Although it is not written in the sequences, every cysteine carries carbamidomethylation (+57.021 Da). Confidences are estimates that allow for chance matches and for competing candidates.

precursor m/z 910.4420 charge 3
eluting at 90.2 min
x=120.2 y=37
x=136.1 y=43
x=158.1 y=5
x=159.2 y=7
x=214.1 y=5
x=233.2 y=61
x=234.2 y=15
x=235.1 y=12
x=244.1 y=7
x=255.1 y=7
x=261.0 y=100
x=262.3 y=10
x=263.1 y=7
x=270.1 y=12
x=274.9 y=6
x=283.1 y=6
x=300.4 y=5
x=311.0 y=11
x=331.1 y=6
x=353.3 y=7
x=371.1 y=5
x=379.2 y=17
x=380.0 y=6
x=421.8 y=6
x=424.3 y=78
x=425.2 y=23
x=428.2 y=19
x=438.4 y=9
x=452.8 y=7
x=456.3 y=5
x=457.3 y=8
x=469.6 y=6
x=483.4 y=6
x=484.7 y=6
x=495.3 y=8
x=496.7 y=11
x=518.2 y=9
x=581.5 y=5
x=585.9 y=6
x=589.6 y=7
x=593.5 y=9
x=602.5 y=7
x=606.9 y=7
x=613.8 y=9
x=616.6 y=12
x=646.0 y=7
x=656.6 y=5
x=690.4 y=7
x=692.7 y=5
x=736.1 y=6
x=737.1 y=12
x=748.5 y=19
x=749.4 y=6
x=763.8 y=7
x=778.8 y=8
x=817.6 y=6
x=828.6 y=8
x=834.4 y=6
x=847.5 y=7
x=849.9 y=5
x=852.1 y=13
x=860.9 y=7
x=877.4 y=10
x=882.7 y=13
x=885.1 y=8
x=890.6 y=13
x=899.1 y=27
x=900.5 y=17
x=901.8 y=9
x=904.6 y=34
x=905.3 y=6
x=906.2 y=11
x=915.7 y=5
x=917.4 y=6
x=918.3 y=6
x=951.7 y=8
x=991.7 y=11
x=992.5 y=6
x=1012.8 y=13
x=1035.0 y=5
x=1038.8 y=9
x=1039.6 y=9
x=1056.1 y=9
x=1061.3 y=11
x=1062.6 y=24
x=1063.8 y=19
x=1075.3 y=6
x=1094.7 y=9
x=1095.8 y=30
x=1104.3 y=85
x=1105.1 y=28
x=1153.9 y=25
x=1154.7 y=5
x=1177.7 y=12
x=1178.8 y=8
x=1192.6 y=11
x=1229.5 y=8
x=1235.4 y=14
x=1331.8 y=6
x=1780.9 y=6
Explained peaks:
ion	m/z
y3	438.4
y6	748.5
y7	877.4
y9	1177.7
y9(2+)	589.6
y10(2+)	646.0
y14(2+)	890.6
y18(2+)	1104.3
y19(2+)	1153.9
y20(2+)	1235.4
b2	261.0
b3	424.3
b5-H2O	602.5
b14-H2O(2+)	860.9
a2	233.2
a4	495.3
y8 or b16(2+)	991.7
parent-H2O(3+)	904.6
imm. F	120.2
imm. Y	136.1
imm. W	159.2
b3 13C	425.2
y6 13C	749.4
y9 13C	1178.8
Peptide: LFYVPSNEWGMDLWNEPVNYKK, low / LFYVPSNEWGMDIWNEPVNYKK, low
I/L variants: identical fragment masses.
Observed mass: 2728.304 Da

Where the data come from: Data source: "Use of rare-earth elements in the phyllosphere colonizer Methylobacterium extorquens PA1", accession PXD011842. Sample source (organism): Methylorubrum extorquens PA1. For digestion, trypsin was used. Which instrument and fragmentation? Orbitrap Fusion and HCD. Fragments were measured at unit resolution, so match them within 0.5 m/z.